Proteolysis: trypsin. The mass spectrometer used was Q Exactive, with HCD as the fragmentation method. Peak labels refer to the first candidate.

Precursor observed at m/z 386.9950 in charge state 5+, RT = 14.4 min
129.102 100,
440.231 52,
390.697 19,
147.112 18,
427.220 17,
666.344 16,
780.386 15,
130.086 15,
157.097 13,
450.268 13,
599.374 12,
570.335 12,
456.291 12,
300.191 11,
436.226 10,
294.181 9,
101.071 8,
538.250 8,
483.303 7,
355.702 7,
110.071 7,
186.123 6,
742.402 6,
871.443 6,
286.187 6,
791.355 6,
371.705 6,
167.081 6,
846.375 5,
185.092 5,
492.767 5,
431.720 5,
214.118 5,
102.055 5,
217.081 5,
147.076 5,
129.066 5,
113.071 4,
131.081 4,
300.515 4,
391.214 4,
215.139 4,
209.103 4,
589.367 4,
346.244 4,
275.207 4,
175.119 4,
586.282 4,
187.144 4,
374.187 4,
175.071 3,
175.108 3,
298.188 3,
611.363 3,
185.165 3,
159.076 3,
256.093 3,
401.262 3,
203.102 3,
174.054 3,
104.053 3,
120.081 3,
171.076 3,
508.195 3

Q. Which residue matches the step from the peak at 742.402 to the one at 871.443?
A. The separation is 129.041, consistent with glutamate (E) at residue mass 129.043.

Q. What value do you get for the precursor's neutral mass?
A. M = (m/z − 1.00728) × 5 = 1929.939 Da.

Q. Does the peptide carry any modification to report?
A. No reportable modification.

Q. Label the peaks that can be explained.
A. 147.112 y1; 275.207 y2; 346.244 y3; 483.303 y4; 611.363 y5; 742.402 y6; 371.705 y6^2; 871.443 y7; 436.226 y7^2; 492.767 y8^2; 186.123 b2; 374.187 b4; 846.375 b9; 129.102 y1-H2O; 130.086 y1-NH3; 427.220 y7-H2O^2; 113.071 b3-H2O^2; 101.071 imm(Q); 102.055 imm(E); 104.053 imm(M); 110.071 imm(H)

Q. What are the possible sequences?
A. GKGMQAGTDTLEMQHAKK, probability 0.99

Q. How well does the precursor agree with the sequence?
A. That is an error of -0.7 ppm, since the calculated m/z is 386.9953.